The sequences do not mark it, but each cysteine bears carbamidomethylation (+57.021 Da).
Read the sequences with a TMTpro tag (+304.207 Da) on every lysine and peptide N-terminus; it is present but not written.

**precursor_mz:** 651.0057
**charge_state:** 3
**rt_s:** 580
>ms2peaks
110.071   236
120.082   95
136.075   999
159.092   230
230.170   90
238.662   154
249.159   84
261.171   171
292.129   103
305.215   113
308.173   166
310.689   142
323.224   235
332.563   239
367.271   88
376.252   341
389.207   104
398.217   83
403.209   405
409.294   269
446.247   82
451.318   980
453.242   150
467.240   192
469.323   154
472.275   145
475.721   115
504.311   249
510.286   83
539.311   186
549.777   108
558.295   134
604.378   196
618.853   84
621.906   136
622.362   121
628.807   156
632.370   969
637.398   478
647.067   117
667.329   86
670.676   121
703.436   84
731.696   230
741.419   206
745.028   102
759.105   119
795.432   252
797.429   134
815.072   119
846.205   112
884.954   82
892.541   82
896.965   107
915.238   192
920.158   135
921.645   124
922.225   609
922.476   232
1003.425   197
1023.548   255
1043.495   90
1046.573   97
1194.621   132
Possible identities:
1. AQQYLDMCWK - 99%
Modifications: only the fixed ones
Calculated monoisotopic mass: 1949.9989 Da
Mass error: -1.8 ppm
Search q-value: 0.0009
Protein: Formin-binding protein 1-like (FNBP1L, Q5T0N5)
Position in protein: 122-131
Organism: Homo sapiens
Order not fixed by the main ion series: none
Fragment assignments:
| m/z | ion |
|---|---|
| 136.075 | imm. Y |
| 159.092 | imm. W |
| 292.129 | int(QY) |
| 305.215 | intact tag |
| 310.689 | y2-17^2 |
| 376.252 | b1 |
| 451.318 | y1 |
| 504.311 | b2 |
| 604.378 | a3 |
| 632.370 | b3 |
| 637.398 | y2 |
| 795.432 | b4 |
| 797.429 | y3 |
| 1023.548 | b6 |
| 1043.495 | y5 |

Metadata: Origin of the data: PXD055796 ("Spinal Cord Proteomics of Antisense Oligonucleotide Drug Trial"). The sample was obtained from Homo sapiens. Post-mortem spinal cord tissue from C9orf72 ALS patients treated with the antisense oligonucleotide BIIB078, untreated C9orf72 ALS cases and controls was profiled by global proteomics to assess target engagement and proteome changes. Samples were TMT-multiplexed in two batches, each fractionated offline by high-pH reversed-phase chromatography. Conditions of this sample: run type: fraction series; material: spinal cord tissue; extract: high-pH reversed-phase peptide fraction; fraction: 05. The protein sample was treated with trypsin for digestion. The instrument in this experiment was Orbitrap Astral; ions were fragmented by HCD.